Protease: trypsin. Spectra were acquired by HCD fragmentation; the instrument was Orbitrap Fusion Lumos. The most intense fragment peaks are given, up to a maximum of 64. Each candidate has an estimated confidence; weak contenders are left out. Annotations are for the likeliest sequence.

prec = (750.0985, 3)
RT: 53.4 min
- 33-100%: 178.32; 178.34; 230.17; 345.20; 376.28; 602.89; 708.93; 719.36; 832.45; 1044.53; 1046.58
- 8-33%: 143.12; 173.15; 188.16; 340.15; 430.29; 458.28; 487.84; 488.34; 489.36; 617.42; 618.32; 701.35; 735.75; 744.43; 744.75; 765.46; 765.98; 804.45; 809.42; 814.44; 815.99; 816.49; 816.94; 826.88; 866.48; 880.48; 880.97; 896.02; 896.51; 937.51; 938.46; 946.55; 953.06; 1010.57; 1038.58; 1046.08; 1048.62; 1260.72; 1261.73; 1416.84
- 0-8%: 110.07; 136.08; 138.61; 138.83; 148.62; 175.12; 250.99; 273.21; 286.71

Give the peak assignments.
y1 at 376.28, y2 at 489.36, y3 at 617.42, y4²⁺ at 487.84, y6²⁺ at 602.89, y8 at 1416.84, y8²⁺ at 708.93, y9²⁺ at 765.46, y10²⁺ at 815.99, y11²⁺ at 896.02, b1 at 345.20, b2 at 458.28, b3 at 618.32, b4 at 719.36, b5 at 832.45, b7 at 1044.53, b11²⁺ at 880.48, b4-H2O at 701.35, b5-H2O at 814.44, a2 at 430.29, a5 at 804.45, precursor-NH3³⁺ at 744.43, intact tag at 230.17, y4²⁺ M+1 at 488.34, b11²⁺ M+1 at 880.97

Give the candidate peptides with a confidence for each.
(+229.16)-DIC(+57.02)TLPDTEK(+229.16)QIK(+229.16) - secure

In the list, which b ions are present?
b1, b2, b3, b4, b5, b7 and b11.

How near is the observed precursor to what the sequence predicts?
The m/z calculates to 750.0990, so the error is -0.7 ppm.

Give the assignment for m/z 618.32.
That's b3 at m/z 618.32, in other words the first 3 residues (DIC), charge 1+.